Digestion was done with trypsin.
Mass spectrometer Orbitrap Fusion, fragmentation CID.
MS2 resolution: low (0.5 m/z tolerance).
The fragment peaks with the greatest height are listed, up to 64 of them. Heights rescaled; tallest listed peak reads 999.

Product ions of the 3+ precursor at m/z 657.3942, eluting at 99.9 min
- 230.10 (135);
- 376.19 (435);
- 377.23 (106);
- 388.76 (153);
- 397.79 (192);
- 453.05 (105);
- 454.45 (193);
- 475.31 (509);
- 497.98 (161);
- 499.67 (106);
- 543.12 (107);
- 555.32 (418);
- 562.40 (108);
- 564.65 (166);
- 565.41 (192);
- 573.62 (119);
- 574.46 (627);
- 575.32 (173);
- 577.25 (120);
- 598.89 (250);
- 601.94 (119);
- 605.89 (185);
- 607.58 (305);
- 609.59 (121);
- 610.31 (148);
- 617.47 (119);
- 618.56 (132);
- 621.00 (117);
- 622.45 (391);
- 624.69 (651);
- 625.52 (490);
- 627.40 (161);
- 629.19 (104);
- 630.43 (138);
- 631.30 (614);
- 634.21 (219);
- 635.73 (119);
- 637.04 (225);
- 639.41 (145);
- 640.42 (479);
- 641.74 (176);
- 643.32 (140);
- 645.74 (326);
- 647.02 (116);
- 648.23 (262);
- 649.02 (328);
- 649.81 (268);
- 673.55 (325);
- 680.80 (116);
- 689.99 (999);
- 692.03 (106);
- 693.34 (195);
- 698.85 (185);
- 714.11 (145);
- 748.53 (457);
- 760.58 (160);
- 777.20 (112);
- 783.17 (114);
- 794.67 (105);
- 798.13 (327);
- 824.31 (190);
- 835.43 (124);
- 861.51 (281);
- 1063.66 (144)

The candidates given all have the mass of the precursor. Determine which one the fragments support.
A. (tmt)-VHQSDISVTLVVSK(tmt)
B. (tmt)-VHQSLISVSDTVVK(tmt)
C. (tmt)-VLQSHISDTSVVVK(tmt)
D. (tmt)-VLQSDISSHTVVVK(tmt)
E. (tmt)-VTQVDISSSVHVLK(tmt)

Chosen: C ((tmt)-VLQSHISDTSVVVK(tmt)). Matching the b and y ions to the spectrum gives 5 for A, 13 for B, 17 for C, 11 for D and 6 for E.

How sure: secure, 99%
Ion assignments: 376.19 [y1], 475.31 [y2], 574.46 [y3], 673.55 [y4], 760.58 [y5], 861.51 [y6], 1063.66 [y8], 397.79 [b5^2], 454.45 [b6^2], 497.98 [b7^2], 555.32 [b8^2], 605.89 [b9^2], 698.85 [b11^2], 748.53 [b12^2], 798.13 [b13^2], 639.41 [b4-H2O], 689.99 [b11-H2O^2], 640.42 [b10-H2O^2 or b4-NH3], 377.23 [y1 13C], 575.32 [y3 13C]